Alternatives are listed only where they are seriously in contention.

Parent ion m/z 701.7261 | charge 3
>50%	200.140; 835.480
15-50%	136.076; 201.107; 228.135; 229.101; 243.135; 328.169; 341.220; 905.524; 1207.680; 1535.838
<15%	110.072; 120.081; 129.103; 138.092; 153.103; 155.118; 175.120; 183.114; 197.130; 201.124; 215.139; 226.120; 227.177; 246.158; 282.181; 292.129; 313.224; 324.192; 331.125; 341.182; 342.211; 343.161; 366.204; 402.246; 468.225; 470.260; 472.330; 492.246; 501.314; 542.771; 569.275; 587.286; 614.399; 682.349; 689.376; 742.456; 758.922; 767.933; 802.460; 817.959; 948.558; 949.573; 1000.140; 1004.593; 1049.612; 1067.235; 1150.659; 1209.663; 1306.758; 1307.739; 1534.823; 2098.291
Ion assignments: y2 = 246.158, y4 = 472.330, y7 = 835.480, y8 = 948.558, y9 = 1049.612, y10 = 1150.659, y11 = 1207.680, y12 = 1306.758, y14 = 1534.823, y14++ = 767.933, b2 = 228.135, b3 = 341.220, b4 = 470.260, y3-NH3 = 342.211, y14-H2O++ = 758.922, b3-NH3 = 324.192, a2 = 200.140, a3 = 313.224, internal VP = 197.130, internal PM-CO = 201.107, internal TI = 215.139, internal LI = 227.177, internal PM = 229.101, internal IE = 243.135, internal VPM = 328.169, internal PMVGTT = 587.286, imm(H) = 110.072
Sequence: NLIEVPMVGTTIPHEIIGR[+14.0157] [50%] or NLIEVPMVGTTIPHE[+14.0157]IIGR [15%] or another sequence or form [35%]
Neutral mass: 2102.156 Da

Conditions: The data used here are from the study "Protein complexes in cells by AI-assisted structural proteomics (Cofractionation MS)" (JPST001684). The sample was obtained from Bacillus subtilis subsp. subtilis str. 168. B. subtilis 168 cells crosslinked in cell with DSSO or untreated, lysed, native size-exclusion co-fractionation, trypsin digestion, C18 cleanup; label-free LC-MS/MS on Q Exactive HF with Ultimate 3000, 90 min gradient; MaxQuant peak lists. Experimental condition: strain: 168. Digest: trypsin.